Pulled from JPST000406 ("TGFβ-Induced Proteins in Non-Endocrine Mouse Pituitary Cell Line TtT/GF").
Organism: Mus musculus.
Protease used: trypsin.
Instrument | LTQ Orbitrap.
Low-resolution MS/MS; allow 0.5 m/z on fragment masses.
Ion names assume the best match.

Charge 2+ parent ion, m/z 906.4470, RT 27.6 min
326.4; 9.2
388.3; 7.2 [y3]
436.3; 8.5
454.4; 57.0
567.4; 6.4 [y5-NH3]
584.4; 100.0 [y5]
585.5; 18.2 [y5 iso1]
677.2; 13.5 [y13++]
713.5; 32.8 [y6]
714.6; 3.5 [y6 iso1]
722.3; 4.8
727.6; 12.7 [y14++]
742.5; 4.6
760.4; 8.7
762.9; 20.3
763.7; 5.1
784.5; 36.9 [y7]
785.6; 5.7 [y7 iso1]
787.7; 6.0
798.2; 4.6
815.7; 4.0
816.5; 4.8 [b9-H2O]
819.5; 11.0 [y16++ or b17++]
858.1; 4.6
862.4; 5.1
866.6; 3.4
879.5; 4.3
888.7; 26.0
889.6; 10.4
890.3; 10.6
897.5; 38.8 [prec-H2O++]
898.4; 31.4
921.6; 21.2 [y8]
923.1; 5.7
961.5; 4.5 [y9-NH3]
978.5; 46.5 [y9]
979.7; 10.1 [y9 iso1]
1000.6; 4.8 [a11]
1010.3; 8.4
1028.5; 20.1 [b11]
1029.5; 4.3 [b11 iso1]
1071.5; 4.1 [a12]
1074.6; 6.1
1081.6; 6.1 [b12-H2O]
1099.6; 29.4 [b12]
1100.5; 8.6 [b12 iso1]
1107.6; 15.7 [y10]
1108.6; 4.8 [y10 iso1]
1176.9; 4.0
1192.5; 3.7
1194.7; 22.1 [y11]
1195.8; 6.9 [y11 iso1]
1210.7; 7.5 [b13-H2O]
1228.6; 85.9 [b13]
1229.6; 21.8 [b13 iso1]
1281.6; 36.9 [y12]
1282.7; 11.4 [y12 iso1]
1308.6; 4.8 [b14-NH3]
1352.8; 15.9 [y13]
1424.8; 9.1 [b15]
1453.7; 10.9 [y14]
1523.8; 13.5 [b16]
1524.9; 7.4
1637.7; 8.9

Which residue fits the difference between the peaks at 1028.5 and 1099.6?
Spacing 71.1 -> alanine (A), residue mass 71.0.

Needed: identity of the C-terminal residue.
R (arginine).

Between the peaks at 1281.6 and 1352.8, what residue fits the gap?
The residue mass of alanine (A) is 71.0, which matches the gap of 71.2.

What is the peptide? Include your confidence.
1) SSLATASSEGHAEPVVNR (confidence 99%)

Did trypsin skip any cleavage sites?
Zero missed sites.

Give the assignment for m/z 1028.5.
Peak at m/z 1028.5, assigned b11: the first 11 residues (SSLATASSEGH), charge 1+.

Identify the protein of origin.
Transmembrane protein 237 (Tmem237, Q3V0J1), residues 66 to 83.

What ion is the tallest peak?
m/z 584.4 is identified as y5, representing the last 5 residues (PVVNR), charge 1+.